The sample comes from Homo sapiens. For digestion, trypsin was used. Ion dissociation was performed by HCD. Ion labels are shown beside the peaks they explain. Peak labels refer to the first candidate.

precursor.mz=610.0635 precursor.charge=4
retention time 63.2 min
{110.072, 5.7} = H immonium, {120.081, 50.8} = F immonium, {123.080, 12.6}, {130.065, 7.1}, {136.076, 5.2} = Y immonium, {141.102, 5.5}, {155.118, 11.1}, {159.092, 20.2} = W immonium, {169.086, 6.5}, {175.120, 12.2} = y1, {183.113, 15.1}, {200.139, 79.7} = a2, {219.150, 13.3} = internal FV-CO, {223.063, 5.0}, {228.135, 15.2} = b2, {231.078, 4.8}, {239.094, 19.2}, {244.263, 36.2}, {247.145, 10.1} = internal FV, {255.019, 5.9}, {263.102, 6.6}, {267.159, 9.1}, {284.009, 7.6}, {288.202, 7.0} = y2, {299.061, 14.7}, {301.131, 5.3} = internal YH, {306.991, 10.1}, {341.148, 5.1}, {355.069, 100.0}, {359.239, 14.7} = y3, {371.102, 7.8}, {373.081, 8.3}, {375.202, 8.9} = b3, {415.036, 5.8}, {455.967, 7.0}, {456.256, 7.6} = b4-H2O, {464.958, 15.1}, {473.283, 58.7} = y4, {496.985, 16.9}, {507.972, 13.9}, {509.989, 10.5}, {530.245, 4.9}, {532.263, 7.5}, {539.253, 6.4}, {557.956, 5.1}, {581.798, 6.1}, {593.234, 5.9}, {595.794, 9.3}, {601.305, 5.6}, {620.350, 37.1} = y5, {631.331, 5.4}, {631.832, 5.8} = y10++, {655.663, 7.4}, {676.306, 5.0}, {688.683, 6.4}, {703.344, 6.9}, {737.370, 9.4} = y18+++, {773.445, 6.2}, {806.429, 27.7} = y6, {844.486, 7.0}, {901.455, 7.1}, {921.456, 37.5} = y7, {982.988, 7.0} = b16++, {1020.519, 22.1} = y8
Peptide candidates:
* NLFVYHESGKEIVDWFNALR: 0.99
Error: +0.9 ppm | Share of listed intensity explained: 50% | Neutral mass: 2436.225 Da | Residues whose order the peaks leave open: N1-L2, V4-K10, E11-I12